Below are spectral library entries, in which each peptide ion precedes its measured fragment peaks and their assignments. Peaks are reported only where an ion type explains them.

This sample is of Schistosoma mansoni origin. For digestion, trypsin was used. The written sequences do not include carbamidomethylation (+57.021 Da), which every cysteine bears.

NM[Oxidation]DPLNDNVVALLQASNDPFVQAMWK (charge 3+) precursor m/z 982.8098
peak 242.150 / 0.13 = internal LQ
peak 262.086 / 0.11 = b2+
peak 298.211 / 0.06 = internal ALL
peak 313.188 / 0.05 = internal NVV
peak 325.188 / 0.06 = internal PLN
peak 333.193 / 0.33 = y2+
peak 344.197 / 0.06 = internal PFV
peak 377.113 / 0.18 = b3+
peak 440.212 / 0.07 = internal DPLN
peak 464.232 / 0.07 = y3+
peak 472.256 / 0.12 = internal PFVQ
peak 535.270 / 0.44 = y4+
peak 543.292 / 0.06 = internal PFVQA
peak 587.247 / 0.07 = b5+
peak 663.327 / 0.13 = y5+
peak 762.396 / 0.23 = y6+
peak 930.360 / 0.28 = b8+
peak 1006.515 / 1.00 = y8+
peak 1012.402 / 0.14 = b9-NH3+
peak 1029.427 / 0.40 = b9+
peak 1121.530 / 0.15 = y9+
peak 1182.517 / 0.24 = b11-NH3+
peak 1235.606 / 0.09 = y10+
peak 1322.614 / 0.27 = y11+
peak 1393.648 / 0.27 = y12+
P(correct): 99%

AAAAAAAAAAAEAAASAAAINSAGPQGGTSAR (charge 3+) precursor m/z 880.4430
peak 214.119 / 0.26 = b3+
peak 257.161 / 0.14 = a4+
peak 272.124 / 0.08 = internal AAE
peak 285.156 / 0.42 = b4+
peak 328.199 / 0.13 = a5+
peak 333.188 / 0.07 = y3+
peak 356.193 / 0.52 = b5+
peak 427.230 / 0.44 = b6+
peak 474.236 / 0.13 = y5-NH3+
peak 498.267 / 0.46 = b7+
peak 548.281 / 0.17 = y6+
peak 569.305 / 0.44 = b8+
peak 640.341 / 0.32 = b9+
peak 711.377 / 0.17 = b10+
peak 773.389 / 0.41 = y8+
peak 782.416 / 0.11 = b11+
peak 830.413 / 0.86 = y9+
peak 856.420 / 0.08 = y20-NH3++
peak 901.450 / 0.43 = y10+
peak 988.478 / 0.42 = y11+
peak 1085.503 / 0.24 = y12-NH3+
peak 1102.523 / 1.00 = y12+
peak 1215.610 / 0.46 = y13+
peak 1286.644 / 0.80 = y14+
peak 1357.678 / 0.56 = y15+
peak 1515.745 / 0.14 = y17+
P(correct): 99%

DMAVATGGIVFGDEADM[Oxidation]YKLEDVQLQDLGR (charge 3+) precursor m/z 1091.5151
peak 228.134 / 0.14 = internal VQ
peak 232.140 / 0.07 = y2+
peak 242.149 / 0.05 = internal QL
peak 244.093 / 0.08 = internal QD
peak 245.075 / 0.06 = internal DE
peak 247.074 / 0.79 = b2+
peak 318.111 / 1.00 = b3+
peak 329.183 / 0.06 = internal VATG
peak 345.223 / 0.42 = y3+
peak 417.177 / 0.07 = b4+
peak 460.252 / 0.10 = y4+
peak 588.313 / 0.10 = y5+
peak 701.392 / 0.19 = y6+
peak 812.411 / 0.14 = y7-NH3+
peak 829.445 / 0.26 = y7+
peak 928.520 / 0.66 = y8+
peak 1043.550 / 0.24 = y9+
peak 1044.531 / 0.23 = b11-H2O+
peak 1172.592 / 0.35 = y10+
peak 1179.567 / 0.08 = y20++
peak 1285.669 / 0.87 = y11+
peak 1413.755 / 0.40 = y12+
peak 1576.822 / 0.09 = y13+
peak 1659.857 / 0.14 = y14-CH4SO+
peak 1660.847 / 0.18 = y14-CH4SO+ isotope
peak 1909.940 / 0.09 = y16+
P(correct): 99%

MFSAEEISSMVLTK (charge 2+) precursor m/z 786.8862
peak 120.081 / 0.79 = imm F
peak 129.102 / 0.24 = y1-H2O+
peak 147.113 / 0.15 = y1+
peak 159.077 / 0.13 = internal SA
peak 187.144 / 0.03 = internal LT-CO
peak 201.087 / 0.04 = internal AE
peak 201.123 / 0.05 = internal IS
peak 215.139 / 0.05 = internal LT
peak 248.161 / 0.19 = y2+
peak 251.121 / 1.00 = a2+
peak 259.093 / 0.16 = internal EE
peak 270.110 / 0.04 = internal SAE-H2O
peak 279.116 / 0.28 = b2+
peak 288.119 / 0.07 = internal SAE
peak 306.113 / 0.06 = internal SSM
peak 330.129 / 0.05 = internal AEE
peak 348.138 / 0.20 = b3-H2O+
peak 361.244 / 0.27 = y3+
peak 366.148 / 0.15 = b3+
peak 405.181 / 0.12 = internal SSMV
peak 417.160 / 0.07 = internal SAEE
peak 419.176 / 0.05 = b4-H2O+
peak 435.186 / 0.04 = internal FSAE
peak 460.312 / 0.17 = y4+
peak 591.356 / 0.06 = y5+
peak 678.386 / 0.18 = y6+
peak 765.419 / 0.69 = y7+
peak 878.500 / 0.26 = y8+
peak 1007.542 / 0.39 = y9+
peak 1136.581 / 0.40 = y10+
peak 1207.615 / 0.12 = y11+
peak 1294.654 / 0.29 = y12+
P(correct): 99%